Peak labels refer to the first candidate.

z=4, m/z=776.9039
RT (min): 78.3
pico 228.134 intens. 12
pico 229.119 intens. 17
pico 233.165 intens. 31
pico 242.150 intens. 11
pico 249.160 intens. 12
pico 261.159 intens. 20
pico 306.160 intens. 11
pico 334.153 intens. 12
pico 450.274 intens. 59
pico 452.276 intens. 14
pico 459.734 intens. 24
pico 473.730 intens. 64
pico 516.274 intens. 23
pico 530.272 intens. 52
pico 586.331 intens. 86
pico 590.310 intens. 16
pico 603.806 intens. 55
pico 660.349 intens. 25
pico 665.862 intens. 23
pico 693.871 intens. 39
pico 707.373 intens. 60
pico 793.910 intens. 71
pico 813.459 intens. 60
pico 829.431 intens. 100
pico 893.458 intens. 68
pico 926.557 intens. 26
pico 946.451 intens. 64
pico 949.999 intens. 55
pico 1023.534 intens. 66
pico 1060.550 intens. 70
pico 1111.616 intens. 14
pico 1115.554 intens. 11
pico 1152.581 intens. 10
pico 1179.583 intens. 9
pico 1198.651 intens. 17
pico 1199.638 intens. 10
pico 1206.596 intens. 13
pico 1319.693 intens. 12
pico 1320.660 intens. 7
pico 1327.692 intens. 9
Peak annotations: 450.27: y7++, 693.87: y12++, 793.91: y14++, 829.43: y15++, 893.46: y16++, 950.00: y17++, 1023.53: y18++, 261.16: b2, 946.45: b8, 473.73: b8++, 530.27: b9++, 1206.60: b10, 603.81: b10++, 1319.69: b11, 660.35: b11++, 233.17: a2, 228.13: int(VQ), 229.12: int(VE), 242.15: int(LQ)
First choice: IFYGRGDHIFLQAAEGSVEDIRDIVQR
Probability: 90%
Modifications: none; Chemical formula: C138H214N40O42; Calculated mass: 3103.5839 Da; Bond coverage: 9 of 26; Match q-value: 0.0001; Species: Mus musculus; Measured neutral mass: 3103.586 Da

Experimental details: The material is from Mus musculus. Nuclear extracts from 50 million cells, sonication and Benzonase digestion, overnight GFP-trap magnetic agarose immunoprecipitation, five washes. The sample: material: nuclear extract; extract: GFP-trap immunoprecipitate. The sample was digested using trypsin. Instrument: Q Exactive HF-X, HCD.